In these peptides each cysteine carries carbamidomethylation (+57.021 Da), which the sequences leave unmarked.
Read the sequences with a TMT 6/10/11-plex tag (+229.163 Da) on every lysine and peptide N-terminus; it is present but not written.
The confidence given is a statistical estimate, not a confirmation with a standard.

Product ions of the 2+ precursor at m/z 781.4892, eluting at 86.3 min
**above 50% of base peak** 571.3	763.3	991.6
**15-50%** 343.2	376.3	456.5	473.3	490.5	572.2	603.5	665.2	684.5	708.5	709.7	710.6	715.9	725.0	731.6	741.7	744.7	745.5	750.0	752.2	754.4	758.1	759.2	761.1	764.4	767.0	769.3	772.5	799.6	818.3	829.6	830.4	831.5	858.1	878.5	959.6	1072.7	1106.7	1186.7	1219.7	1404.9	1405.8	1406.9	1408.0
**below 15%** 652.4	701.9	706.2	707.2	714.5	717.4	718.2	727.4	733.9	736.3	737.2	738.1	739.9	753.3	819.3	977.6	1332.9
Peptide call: ILDLFQLNK, very high, 99%
Modifications: only the fixed ones
Elemental formula: C68[13C]8H126N14[15N]2O18
Matched intensity: 40%
Cleavages seen: 8 of 8
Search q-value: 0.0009
Source protein: Lysine-specific demethylase 5B (Kdm5b, Q80Y84)
Residues: 127-135
Taxon: Mus musculus
Observed mass: 1560.964 Da
Residues whose order the peaks leave open: none
Identified fragments:
343.2,b1
376.3,y1
473.3,y2-17
571.3,b3
572.2,b3 13C
603.5,y3
684.5,b4
731.6,y4
772.5,prec-18^2
831.5,b5
878.5,y5
959.6,b6
991.6,y6
1072.7,b7
1106.7,y7
1186.7,b8
1219.7,y8

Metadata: Species: Mus musculus. CAPTURE2.0 biotin pull-down eluates digested on S-Trap micro columns, TMTsixplex labelled and pooled; nanoLC on ACQUITY BEH C18 column coupled to Orbitrap Eclipse Tribrid, LC-MS/MS. Proteolytic enzyme: trypsin. MS instrument: Orbitrap Eclipse | fragmentation: CID. MS2 resolution: low (0.5 m/z tolerance).